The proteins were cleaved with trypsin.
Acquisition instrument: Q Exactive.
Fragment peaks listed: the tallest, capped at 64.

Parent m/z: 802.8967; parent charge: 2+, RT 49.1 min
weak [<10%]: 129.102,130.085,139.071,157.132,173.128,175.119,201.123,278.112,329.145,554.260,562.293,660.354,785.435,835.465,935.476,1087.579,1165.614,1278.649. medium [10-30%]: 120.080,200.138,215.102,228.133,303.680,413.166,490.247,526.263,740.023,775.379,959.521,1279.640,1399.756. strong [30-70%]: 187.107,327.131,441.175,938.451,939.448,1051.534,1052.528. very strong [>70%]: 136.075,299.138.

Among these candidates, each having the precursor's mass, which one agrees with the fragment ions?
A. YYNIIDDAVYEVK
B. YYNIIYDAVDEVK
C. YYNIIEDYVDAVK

It is B, YYNIIYDAVDEVK.

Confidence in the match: 99%
Marked peaks: y1-H2O at 129.10, y1-NH3 at 130.09, Y immonium at 136.08, int NI-CO at 200.14, int NI at 228.13, int YN at 278.11, a2 at 299.14, b2 at 327.13, b3 at 441.18, y4 at 490.25, y9++ at 526.26, b4 at 554.26, y6 at 660.35, y7 at 775.38, y8 at 938.45, y9 at 1051.53, y11 at 1278.65
Probably mixed in: DVNPDEAVAVGAAIQGQVLSGDRK (3+), giving b2 at 215.10, b3 at 329.15, y5 at 562.29, y9 at 959.52, y10 at 1087.58, y14 at 1399.76